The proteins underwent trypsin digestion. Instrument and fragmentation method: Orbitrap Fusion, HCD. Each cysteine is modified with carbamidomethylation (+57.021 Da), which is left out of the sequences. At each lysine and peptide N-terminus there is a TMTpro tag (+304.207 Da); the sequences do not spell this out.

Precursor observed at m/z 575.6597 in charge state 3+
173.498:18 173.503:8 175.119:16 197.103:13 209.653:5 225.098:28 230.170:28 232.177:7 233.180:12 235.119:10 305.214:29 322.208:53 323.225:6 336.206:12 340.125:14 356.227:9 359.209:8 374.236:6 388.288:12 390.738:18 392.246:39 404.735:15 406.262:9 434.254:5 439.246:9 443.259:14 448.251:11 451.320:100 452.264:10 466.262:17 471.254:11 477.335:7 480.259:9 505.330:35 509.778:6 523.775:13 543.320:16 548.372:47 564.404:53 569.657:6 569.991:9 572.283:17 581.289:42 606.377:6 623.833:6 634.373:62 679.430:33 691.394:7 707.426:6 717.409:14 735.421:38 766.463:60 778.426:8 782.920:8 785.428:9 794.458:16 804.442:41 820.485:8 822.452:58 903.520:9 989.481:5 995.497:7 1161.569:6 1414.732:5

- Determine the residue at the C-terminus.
  K = lysine.

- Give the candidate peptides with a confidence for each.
  SLETSHSDIK
Confidence: 0.99

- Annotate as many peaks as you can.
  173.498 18 unassigned
173.503 8 unassigned
175.119 16 unassigned
197.103 13 internal-SH-CO
209.653 5 unassigned
225.098 28 internal-SH
230.170 28 unassigned
232.177 7 unassigned
233.180 12 unassigned
235.119 10 unassigned
305.214 29 whole tag
322.208 53 unassigned
323.225 6 unassigned
336.206 12 unassigned
340.125 14 internal-HSD
356.227 9 unassigned
359.209 8 unassigned
374.236 6 unassigned
388.288 12 unassigned
390.738 18 unassigned
392.246 39 b(1)
404.735 15 unassigned
406.262 9 unassigned
434.254 5 unassigned
439.246 9 unassigned
443.259 14 y(5)-H2O 2+
448.251 11 unassigned
451.320 100 y(1)
452.264 10 y(5) 2+
466.262 17 unassigned
471.254 11 b(6)-H2O 2+
477.335 7 a(2)
480.259 9 b(6) 2+
505.330 35 b(2)
509.778 6 unassigned
523.775 13 b(7) 2+
543.320 16 unassigned
548.372 47 unassigned
564.404 53 y(2)
569.657 6 parent-H2O 3+
569.991 9 parent-H2O 3+ M+1
572.283 17 b(8)-H2O 2+
581.289 42 b(8) 2+
606.377 6 a(3)
623.833 6 unassigned
634.373 62 b(3)
679.430 33 y(3)
691.394 7 unassigned
707.426 6 a(4)
717.409 14 b(4)-H2O
735.421 38 b(4)
766.463 60 y(4)
778.426 8 unassigned
782.920 8 unassigned
785.428 9 unassigned
794.458 16 a(5)
804.442 41 b(5)-H2O
820.485 8 unassigned
822.452 58 b(5)
903.520 9 y(5)
989.481 5 unassigned
995.497 7 unassigned
1161.569 6 b(8)
1414.732 5 unassigned